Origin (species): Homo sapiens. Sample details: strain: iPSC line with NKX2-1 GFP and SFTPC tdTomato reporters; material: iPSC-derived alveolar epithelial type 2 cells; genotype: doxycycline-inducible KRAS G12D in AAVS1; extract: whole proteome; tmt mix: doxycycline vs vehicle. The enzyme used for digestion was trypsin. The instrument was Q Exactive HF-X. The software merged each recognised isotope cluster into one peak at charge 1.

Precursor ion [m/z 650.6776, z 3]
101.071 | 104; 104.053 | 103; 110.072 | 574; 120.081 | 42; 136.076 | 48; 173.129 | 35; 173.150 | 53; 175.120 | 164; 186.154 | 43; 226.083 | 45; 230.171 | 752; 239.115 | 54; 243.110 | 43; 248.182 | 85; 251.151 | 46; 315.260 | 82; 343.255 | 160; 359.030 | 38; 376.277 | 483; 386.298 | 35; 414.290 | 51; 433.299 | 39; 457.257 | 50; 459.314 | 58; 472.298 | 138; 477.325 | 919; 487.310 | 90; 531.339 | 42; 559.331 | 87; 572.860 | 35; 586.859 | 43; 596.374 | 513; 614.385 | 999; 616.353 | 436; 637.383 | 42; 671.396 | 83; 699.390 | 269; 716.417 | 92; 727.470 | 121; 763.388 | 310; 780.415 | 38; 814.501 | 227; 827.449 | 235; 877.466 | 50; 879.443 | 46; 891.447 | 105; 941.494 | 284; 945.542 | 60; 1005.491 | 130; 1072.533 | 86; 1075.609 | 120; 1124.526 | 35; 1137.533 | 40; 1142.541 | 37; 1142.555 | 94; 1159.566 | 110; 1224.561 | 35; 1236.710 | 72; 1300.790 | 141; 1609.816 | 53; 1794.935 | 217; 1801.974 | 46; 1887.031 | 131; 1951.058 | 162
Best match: (tmt)-LESGM(ox)QNMSIHTK(tmt)
Estimated confidence: 0.99
Elemental formula: C76[13C]8H142N20[15N]2O26S2
Monoisotopic mass: 1949.0116 Da
Bonds covered: 12 of 12
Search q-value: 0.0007
Species: Homo sapiens
Peak assignments: immonium Q (101.07); immonium M (104.05); immonium H (110.07); cleaved tag (230.17); int HT (239.12); int QN (243.11); int IH (251.15); a1 (315.26); b1 (343.26); y1 (376.28); y2-H2O (459.31); b2 (472.30); y2 (477.33); a3 (531.34); b3 (559.33); y3-H2O (596.37); y3 (614.39); b4 (616.35); b5-CH4SO (699.39); y4 (727.47); b5 (763.39); y5 (814.50); b6-CH4SO (827.45); b6 (891.45); b7-CH4SO (941.49); y6 (945.54); b7 (1005.49); b8-CH4SO (1072.53); b9-CH4SO (1159.57)